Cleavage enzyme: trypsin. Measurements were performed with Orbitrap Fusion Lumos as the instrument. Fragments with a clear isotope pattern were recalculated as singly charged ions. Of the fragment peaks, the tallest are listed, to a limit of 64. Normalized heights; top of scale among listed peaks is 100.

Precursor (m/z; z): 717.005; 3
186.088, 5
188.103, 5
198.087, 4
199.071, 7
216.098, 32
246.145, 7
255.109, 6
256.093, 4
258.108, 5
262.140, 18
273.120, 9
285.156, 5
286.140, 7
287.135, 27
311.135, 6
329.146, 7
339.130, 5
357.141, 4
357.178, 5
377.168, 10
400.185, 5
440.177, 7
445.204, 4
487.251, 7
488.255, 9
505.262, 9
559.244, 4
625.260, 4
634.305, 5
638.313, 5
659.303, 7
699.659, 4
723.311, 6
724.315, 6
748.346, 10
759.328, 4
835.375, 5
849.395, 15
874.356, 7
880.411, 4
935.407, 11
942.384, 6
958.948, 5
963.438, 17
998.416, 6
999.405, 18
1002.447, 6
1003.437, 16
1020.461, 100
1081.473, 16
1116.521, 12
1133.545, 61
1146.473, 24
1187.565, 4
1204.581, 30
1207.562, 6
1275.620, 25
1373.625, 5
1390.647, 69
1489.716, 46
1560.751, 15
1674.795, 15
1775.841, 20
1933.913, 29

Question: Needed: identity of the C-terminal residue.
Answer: K, that is, lysine.

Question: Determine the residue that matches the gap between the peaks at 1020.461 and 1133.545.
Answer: With a residue mass of 113.084, leucine or isoleucine (L/I) matches the gap of 113.084.

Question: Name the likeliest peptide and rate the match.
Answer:
* TNGTTNAVDAALGNTNEKDDK (confidence 0.99)

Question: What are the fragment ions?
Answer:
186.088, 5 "internal NA"
188.103, 5 "a2"
198.087, 4 "b2-H2O"
199.071, 7 "b2-NH3"
216.098, 32 "b2"
246.145, 7 "?"
255.109, 6 "b3-H2O"
256.093, 4 "b3-NH3"
258.108, 5 "internal DAA"
262.140, 18 "y2"
273.120, 9 "b3"
285.156, 5 "internal NAV"
286.140, 7 "internal AVD"
287.135, 27 "internal TNA"
311.135, 6 "?"
329.146, 7 "?"
339.130, 5 "?"
357.141, 4 "b4-NH3"
357.178, 5 "internal AVDA"
377.168, 10 "y3"
400.185, 5 "internal NAVD"
440.177, 7 "?"
445.204, 4 "?"
487.251, 7 "y4-H2O"
488.255, 9 "?"
505.262, 9 "y4"
559.244, 4 "?"
625.260, 4 "?"
634.305, 5 "y5"
638.313, 5 "y12++"
659.303, 7 "?"
699.659, 4 "?"
723.311, 6 "?"
724.315, 6 "?"
748.346, 10 "y6"
759.328, 4 "?"
835.375, 5 "?"
849.395, 15 "y7"
874.356, 7 "?"
880.411, 4 "?"
935.407, 11 "?"
942.384, 6 "?"
958.948, 5 "y19-NH3++"
963.438, 17 "y8"
998.416, 6 "?"
999.405, 18 "?"
1002.447, 6 "y9-H2O"
1003.437, 16 "y9-NH3"
1020.461, 100 "y9"
1081.473, 16 "?"
1116.521, 12 "y10-NH3"
1133.545, 61 "y10"
1146.473, 24 "?"
1187.565, 4 "y11-NH3"
1204.581, 30 "y11"
1207.562, 6 "?"
1275.620, 25 "y12"
1373.625, 5 "y13-NH3"
1390.647, 69 "y13"
1489.716, 46 "y14"
1560.751, 15 "y15"
1674.795, 15 "y16"
1775.841, 20 "y17"
1933.913, 29 "y19"

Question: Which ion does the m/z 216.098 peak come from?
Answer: m/z 216.098 = b2; the first 2 residues (TN), charge 1+.

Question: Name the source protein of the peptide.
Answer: DnaJ-like protein 1 (DJP1, P40564), residues 141 to 161.

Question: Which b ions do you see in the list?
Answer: b2 and b3.